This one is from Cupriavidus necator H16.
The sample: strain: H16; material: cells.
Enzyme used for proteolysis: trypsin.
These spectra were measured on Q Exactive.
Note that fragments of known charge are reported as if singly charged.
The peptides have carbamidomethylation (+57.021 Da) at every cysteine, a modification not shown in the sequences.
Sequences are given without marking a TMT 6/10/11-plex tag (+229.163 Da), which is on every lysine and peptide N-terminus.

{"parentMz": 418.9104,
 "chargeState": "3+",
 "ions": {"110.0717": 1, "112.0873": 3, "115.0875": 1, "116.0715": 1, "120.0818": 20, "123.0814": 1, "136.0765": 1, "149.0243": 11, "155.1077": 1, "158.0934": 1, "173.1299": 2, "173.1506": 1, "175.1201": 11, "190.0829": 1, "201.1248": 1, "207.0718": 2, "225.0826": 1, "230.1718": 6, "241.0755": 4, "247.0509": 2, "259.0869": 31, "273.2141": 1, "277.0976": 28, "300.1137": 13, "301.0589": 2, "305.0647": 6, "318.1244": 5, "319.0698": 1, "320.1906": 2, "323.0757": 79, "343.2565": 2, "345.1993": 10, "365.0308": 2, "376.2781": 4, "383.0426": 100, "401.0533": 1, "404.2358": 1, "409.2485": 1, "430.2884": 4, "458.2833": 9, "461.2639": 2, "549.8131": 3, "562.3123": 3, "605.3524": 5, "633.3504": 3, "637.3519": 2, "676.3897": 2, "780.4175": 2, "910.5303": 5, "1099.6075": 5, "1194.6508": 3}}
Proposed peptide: DLFATFRR (confident)
Elemental formula: C55[13C]4H92N15[15N]O14
Matched intensity: 21%
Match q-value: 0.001
Precursor neutral mass: 1253.709 Da
Labelled peaks:
- imm. R-NH3, 112.09
- imm. F, 120.08
- y1-NH3, 158.09
- y1, 175.12
- tag ion, 230.17
- b1, 345.20
- a2, 430.29
- b2, 458.28
- y3-NH3, 461.26
- y4-NH3, 562.31
- b3, 605.35
- y5-NH3, 633.35
- b4, 676.39
- y6-NH3, 780.42
- y7, 910.53